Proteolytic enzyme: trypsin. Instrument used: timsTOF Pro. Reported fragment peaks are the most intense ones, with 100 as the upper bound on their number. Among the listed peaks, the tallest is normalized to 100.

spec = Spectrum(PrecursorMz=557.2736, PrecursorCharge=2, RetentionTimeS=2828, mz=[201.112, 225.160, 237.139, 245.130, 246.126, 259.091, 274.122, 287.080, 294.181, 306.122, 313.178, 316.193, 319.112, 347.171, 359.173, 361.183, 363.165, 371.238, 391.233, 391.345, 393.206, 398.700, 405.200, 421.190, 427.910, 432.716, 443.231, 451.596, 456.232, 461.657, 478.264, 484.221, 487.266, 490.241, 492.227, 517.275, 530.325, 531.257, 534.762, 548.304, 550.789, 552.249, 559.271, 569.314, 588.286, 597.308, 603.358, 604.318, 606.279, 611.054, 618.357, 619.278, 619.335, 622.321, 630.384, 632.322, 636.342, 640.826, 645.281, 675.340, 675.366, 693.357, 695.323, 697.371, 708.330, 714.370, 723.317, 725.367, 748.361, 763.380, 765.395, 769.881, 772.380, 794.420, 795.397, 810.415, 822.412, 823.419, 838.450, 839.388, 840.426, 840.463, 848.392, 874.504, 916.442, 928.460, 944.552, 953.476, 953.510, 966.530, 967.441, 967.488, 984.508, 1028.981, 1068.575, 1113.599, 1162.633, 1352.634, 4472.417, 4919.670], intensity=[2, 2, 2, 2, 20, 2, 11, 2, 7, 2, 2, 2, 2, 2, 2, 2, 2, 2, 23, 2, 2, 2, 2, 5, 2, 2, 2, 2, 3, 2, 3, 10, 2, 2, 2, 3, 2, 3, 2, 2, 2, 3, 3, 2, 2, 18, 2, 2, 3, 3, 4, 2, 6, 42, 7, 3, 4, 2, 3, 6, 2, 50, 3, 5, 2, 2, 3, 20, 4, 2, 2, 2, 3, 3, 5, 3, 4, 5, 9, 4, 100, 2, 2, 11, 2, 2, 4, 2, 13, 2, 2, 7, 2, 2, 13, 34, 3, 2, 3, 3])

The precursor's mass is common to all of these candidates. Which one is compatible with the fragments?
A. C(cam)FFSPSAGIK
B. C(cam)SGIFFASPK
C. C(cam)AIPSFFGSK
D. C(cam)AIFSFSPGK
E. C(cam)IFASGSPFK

Candidate E. b and y ions matched: 2 for A, 2 for B, 2 for C, 4 for D and 12 for E.

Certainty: confident
Fragment matches:
- y2, 294.181
- y3, 391.233
- y4, 478.264
- y6, 622.321
- y7, 693.357
- y8, 840.426
- y9, 953.510
- b2, 274.122
- b3, 421.190
- b4, 492.227
- b7, 723.317
- b9, 967.441
- y5-H2O, 517.275
- y7-H2O, 675.340
- y8-H2O, 822.412
- a2, 246.126
- a7, 695.323
- int PF, 245.130
- int FASG, 363.165